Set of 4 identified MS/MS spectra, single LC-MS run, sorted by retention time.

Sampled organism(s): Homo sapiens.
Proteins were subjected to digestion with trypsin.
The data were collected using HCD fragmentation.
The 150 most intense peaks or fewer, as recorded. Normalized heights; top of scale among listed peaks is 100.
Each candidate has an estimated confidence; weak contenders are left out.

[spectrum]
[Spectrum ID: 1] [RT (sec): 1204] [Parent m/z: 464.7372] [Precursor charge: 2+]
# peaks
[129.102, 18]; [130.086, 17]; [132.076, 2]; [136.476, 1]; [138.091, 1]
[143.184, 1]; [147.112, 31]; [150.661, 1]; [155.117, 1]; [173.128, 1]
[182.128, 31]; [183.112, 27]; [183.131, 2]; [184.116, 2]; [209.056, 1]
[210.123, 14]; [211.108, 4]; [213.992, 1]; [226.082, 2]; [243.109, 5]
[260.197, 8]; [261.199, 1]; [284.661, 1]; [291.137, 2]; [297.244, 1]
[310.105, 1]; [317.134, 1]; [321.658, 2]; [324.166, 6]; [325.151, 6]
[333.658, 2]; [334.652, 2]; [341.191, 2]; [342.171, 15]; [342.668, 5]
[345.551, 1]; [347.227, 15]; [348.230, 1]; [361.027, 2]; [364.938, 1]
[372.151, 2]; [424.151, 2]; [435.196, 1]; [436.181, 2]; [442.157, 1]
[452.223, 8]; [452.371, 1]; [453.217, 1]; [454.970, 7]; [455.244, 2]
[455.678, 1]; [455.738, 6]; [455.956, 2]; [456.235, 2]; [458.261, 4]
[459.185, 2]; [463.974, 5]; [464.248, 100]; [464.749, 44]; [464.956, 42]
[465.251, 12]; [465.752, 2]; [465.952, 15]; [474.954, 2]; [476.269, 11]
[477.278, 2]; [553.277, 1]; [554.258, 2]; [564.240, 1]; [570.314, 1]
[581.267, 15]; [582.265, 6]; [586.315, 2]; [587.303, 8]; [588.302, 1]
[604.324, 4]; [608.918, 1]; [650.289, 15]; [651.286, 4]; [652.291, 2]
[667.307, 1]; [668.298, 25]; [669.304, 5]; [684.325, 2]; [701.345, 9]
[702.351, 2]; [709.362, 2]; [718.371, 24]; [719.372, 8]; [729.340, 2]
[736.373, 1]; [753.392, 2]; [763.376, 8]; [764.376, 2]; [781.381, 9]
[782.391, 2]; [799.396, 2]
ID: (pyro)-QVNQESLK
Posterior probability: 90%
Next best: none in contention
PTMs: cyclisation to pyroglutamate on the N-terminus
Protein's organism: Homo sapiens
Ion assignments:
147.112 y_1
260.197 y_2
347.227 y_3
476.269 y_4
604.324 y_5
718.371 y_6
211.108 b_2
325.151 b_3
129.102 y_1-H2O
130.086 y_1-NH3
458.261 y_4-H2O
586.315 y_5-H2O
587.303 y_5-NH3
701.345 y_6-NH3
435.196 b_4-H2O
436.181 b_4-NH3
564.240 b_5-H2O
183.112 a_2
455.738 parent-H2O 2+
243.109 int NQ
372.151 int NQE
459.185 int NQES
184.116 a_2 isotope
261.199 y_2 isotope
348.230 y_3 isotope
588.302 y_5-NH3 isotope
702.351 y_6-NH3 isotope
719.372 y_6 isotope

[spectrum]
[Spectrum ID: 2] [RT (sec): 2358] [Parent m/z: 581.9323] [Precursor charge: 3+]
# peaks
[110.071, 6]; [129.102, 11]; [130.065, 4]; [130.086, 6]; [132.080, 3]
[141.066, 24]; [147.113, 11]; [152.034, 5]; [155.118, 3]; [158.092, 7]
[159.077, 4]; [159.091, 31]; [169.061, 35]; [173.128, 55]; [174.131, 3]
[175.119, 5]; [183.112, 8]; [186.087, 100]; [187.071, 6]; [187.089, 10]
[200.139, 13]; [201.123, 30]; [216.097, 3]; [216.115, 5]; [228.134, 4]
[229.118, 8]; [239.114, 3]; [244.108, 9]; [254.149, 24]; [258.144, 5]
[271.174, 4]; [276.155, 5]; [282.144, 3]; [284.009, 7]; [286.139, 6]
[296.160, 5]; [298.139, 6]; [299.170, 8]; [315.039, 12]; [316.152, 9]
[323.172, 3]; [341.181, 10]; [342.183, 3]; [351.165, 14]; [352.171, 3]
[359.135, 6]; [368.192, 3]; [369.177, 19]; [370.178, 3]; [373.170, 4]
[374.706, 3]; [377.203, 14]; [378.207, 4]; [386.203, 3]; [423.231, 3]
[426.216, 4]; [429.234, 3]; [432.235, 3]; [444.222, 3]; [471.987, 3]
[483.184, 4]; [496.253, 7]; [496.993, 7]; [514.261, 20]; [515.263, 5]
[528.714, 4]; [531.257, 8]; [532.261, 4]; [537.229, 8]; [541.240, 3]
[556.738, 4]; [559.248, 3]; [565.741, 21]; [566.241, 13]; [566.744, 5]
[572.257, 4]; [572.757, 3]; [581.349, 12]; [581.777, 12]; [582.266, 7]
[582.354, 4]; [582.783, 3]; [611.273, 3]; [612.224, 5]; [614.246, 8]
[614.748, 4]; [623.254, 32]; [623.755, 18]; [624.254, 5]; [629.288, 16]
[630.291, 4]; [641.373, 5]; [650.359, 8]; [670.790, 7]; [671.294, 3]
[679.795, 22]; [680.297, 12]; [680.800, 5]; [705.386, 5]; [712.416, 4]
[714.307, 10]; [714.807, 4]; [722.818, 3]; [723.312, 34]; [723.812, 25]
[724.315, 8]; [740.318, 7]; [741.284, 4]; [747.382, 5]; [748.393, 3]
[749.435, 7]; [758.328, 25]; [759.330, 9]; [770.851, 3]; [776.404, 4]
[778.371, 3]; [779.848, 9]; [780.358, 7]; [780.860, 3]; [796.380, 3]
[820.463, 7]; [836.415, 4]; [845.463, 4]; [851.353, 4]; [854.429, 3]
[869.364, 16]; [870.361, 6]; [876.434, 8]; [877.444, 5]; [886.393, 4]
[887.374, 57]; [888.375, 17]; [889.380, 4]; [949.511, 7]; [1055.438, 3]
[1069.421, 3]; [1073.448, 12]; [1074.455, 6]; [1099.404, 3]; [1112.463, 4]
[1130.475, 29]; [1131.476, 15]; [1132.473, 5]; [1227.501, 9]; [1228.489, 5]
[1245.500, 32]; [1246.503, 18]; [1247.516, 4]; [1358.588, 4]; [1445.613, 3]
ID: ANISLDGWEEN(deam)HTEK
Posterior probability: 99%
Next best: none in contention
PTMs: deamidation on N11
Protein's organism: Homo sapiens
Ion assignments:
147.113 y_1
276.155 y_2
377.203 y_3
514.261 y_4
629.288 y_5
758.328 y_6
887.374 y_7
1073.448 y_8
537.229 y_8 2+
1130.475 y_9
565.741 y_9 2+
1245.500 y_10
623.254 y_10 2+
1358.588 y_11
679.795 y_11 2+
1445.613 y_12
723.312 y_12 2+
779.848 y_13 2+
186.087 b_2
299.170 b_3
386.203 b_4
129.102 y_1-H2O
130.086 y_1-NH3
258.144 y_2-H2O
496.253 y_4-H2O
611.273 y_5-H2O
740.318 y_6-H2O
869.364 y_7-H2O
1055.438 y_8-H2O
528.714 y_8-NH3 2+
1112.463 y_9-H2O
556.738 y_9-H2O 2+
1227.501 y_10-H2O
614.246 y_10-H2O 2+
670.790 y_11-H2O 2+
714.307 y_12-H2O 2+
770.851 y_13-H2O 2+
169.061 b_2-NH3
282.144 b_3-NH3
368.192 b_4-H2O
369.177 b_4-NH3
158.092 a_2
271.174 a_3
173.128 int IS-CO
183.112 int IS-H2O
200.139 int NI-CO
201.123 int IS
216.115 int GW-CO
228.134 int NI
229.118 int LD
239.114 int HT
244.108 int GW
286.139 int LDG
298.139 int SLD-H2O
316.152 int SLD
359.135 int DGW
373.170 int SLDG
429.234 int ISLD
483.184 int EN(deam)HT
110.071 imm H
159.091 imm W
174.131 int IS-CO isotope
187.089 b_2 isotope
370.178 b_4-NH3 isotope
378.207 y_3 isotope
515.263 y_4 isotope
566.241 y_9 2+ isotope
566.744 y_9 2+ 2nd isotope
614.748 y_10-H2O 2+ isotope
623.755 y_10 2+ isotope
624.254 y_10 2+ 2nd isotope
630.291 y_5 isotope
671.294 y_11-H2O 2+ isotope
680.297 y_11 2+ isotope
680.800 y_11 2+ 2nd isotope
714.807 y_12-H2O 2+ isotope
723.812 y_12 2+ isotope
724.315 y_12 2+ 2nd isotope
759.330 y_6 isotope
870.361 y_7-H2O isotope
888.375 y_7 isotope
889.380 y_7 2nd isotope
1074.455 y_8 isotope
1131.476 y_9 isotope
1132.473 y_9 2nd isotope
1246.503 y_10 isotope
1247.516 y_10 2nd isotope

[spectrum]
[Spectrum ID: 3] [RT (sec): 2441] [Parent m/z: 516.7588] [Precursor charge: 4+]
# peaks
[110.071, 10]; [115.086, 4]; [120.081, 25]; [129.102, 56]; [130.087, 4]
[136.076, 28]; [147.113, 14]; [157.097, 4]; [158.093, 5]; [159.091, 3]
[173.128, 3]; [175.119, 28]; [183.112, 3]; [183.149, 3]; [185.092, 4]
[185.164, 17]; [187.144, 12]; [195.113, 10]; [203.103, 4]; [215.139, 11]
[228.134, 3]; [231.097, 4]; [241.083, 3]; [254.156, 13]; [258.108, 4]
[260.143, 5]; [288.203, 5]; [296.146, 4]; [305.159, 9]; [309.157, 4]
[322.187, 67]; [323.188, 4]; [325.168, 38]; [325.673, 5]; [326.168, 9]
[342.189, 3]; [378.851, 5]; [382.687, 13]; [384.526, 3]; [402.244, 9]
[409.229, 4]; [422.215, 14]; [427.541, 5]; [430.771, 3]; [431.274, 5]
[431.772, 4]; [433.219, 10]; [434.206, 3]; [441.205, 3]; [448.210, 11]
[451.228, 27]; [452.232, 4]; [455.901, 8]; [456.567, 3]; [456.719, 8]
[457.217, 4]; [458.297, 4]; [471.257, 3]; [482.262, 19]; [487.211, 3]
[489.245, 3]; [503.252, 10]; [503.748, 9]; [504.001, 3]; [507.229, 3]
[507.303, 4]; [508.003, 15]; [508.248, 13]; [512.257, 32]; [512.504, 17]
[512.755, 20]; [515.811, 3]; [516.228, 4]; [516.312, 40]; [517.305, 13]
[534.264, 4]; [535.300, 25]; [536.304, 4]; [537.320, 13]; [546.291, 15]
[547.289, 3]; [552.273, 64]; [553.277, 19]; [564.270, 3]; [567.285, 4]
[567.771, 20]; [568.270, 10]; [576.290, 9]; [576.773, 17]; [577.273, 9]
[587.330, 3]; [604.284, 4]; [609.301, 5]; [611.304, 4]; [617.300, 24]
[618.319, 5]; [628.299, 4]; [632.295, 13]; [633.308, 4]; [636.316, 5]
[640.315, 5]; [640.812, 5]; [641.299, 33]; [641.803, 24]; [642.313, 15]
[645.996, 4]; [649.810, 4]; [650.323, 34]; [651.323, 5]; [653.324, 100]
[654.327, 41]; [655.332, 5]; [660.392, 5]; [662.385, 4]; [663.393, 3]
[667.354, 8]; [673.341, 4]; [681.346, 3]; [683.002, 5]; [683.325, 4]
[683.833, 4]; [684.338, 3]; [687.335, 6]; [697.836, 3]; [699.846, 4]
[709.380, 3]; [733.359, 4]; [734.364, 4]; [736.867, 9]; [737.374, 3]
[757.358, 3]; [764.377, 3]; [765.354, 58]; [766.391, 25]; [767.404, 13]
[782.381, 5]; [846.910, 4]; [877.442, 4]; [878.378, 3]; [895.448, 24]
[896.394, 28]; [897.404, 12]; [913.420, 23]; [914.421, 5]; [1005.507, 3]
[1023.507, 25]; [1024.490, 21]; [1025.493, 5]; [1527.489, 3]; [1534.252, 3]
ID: QGRPLN(deam)DMKQELTTEFR
Posterior probability: 98%
Next best: none in contention
PTMs: deamidation on N6
Protein's organism: Homo sapiens
Ion assignments:
175.119 y_1
322.187 y_2
451.228 y_3
552.273 y_4
653.324 y_5
895.448 y_7
1023.507 y_8
512.257 y_8 2+
645.996 y_16 3+
342.189 b_3
667.354 b_6
782.381 b_7
913.420 b_8
649.810 b_11 2+
305.159 y_2-NH3
433.219 y_3-H2O
434.206 y_3-NH3
534.264 y_4-H2O
877.442 y_7-H2O
1005.507 y_8-H2O
503.252 y_8-H2O 2+
503.748 y_8-NH3 2+
633.308 y_10-NH3 2+
422.215 b_4-NH3
535.300 b_5-NH3
650.323 b_6-NH3
764.377 b_7-H2O
765.354 b_7-NH3
382.687 b_7-H2O 2+
896.394 b_8-NH3
448.210 b_8-H2O 2+
1024.490 b_9-NH3
576.290 b_10-H2O 2+
576.773 b_10-NH3 2+
641.299 b_11-NH3 2+
697.836 b_12-NH3 2+
158.093 a_2
512.504 parent-NH3 4+
185.092 int TT-H2O
187.144 int LT-CO
203.103 int TT
215.139 int LT
231.097 int TE
258.108 int QE
260.143 int MK
326.168 int PLN(deam)
120.081 imm F
323.188 y_2 isotope
452.232 y_3 isotope
512.755 parent-NH3 4+ isotope
536.304 b_5-NH3 isotope
553.277 y_4 isotope
577.273 b_10-NH3 2+ isotope
641.803 b_11-NH3 2+ isotope
651.323 b_6-NH3 isotope
654.327 y_5 isotope
655.332 y_5 2nd isotope
897.404 b_8-NH3 isotope
914.421 b_8 isotope
1025.493 b_9-NH3 isotope

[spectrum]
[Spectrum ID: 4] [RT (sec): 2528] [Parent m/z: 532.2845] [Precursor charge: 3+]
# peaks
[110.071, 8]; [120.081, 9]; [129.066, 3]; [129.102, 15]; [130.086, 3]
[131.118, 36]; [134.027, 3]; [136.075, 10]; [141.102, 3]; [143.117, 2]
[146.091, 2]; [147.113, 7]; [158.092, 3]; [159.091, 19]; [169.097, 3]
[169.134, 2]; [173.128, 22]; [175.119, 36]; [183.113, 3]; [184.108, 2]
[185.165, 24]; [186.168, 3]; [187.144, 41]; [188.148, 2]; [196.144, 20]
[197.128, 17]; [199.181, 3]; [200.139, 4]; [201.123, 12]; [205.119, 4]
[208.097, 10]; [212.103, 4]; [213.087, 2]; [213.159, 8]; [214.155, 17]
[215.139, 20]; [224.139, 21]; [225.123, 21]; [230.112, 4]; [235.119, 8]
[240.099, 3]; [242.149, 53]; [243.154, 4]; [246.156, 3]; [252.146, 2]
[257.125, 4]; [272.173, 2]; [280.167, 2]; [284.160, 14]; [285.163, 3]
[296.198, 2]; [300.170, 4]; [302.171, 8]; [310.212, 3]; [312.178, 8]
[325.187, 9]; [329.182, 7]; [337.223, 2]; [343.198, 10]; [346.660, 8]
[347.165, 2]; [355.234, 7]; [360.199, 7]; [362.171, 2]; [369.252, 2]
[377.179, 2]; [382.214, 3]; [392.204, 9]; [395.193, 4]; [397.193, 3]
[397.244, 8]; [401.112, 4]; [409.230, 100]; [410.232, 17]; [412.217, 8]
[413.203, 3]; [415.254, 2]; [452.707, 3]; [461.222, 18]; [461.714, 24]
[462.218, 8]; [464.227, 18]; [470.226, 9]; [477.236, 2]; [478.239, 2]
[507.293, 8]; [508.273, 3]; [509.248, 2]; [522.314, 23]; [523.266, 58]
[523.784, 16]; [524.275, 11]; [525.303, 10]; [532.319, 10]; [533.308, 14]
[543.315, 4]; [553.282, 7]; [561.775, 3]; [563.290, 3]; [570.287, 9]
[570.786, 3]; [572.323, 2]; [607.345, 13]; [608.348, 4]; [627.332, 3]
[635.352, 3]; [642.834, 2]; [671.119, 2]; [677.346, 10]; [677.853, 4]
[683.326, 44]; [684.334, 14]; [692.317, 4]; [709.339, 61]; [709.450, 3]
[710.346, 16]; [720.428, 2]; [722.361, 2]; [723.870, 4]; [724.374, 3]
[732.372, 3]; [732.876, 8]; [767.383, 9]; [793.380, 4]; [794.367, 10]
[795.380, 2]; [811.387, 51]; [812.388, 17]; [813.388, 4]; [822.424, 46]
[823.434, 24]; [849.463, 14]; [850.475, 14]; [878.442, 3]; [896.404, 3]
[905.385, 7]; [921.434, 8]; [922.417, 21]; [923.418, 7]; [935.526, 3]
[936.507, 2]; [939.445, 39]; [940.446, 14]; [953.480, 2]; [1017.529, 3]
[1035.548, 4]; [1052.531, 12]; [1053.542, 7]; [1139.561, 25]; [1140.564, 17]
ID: LQTLSIQQ(deam)C(cam)LPHR
Posterior probability: 99%
Next best: none in contention
PTMs: deamidation on Q8 and carbamidomethylation on C9
Protein's organism: Homo sapiens
Ion assignments:
175.119 y_1
312.178 y_2
409.230 y_3
205.119 y_3 2+
522.314 y_4
811.387 y_6
939.445 y_7
470.226 y_7 2+
1052.531 y_8
1139.561 y_9
570.287 y_9 2+
677.346 y_11 2+
242.149 b_2
343.198 b_3
543.315 b_5
158.092 y_1-NH3
392.204 y_3-NH3
794.367 y_6-NH3
922.417 y_7-NH3
461.714 y_7-NH3 2+
561.775 y_9-NH3 2+
732.372 y_12-H2O 2+
224.139 b_2-H2O
225.123 b_2-NH3
325.187 b_3-H2O
525.303 b_5-H2O
214.155 a_2
173.128 int LS-CO
183.113 int LS-H2O
187.144 int TL-CO
197.128 int TL-H2O
201.123 int LS
212.103 int QT-H2O
215.139 int TL
230.112 int QT
235.119 int PH
284.160 int TLS-H2O
302.171 int TLS
329.182 int SIQ
415.254 int TLSI
110.071 imm H
188.148 int TL-CO isotope
243.154 b_2 isotope
285.163 int TLS-H2O isotope
410.232 y_3 isotope
462.218 y_7-NH3 2+ isotope
570.786 y_9 2+ isotope
677.853 y_11 2+ isotope
812.388 y_6 isotope
813.388 y_6 2nd isotope
923.418 y_7-NH3 isotope
940.446 y_7 isotope
1053.542 y_8 isotope
1140.564 y_9 isotope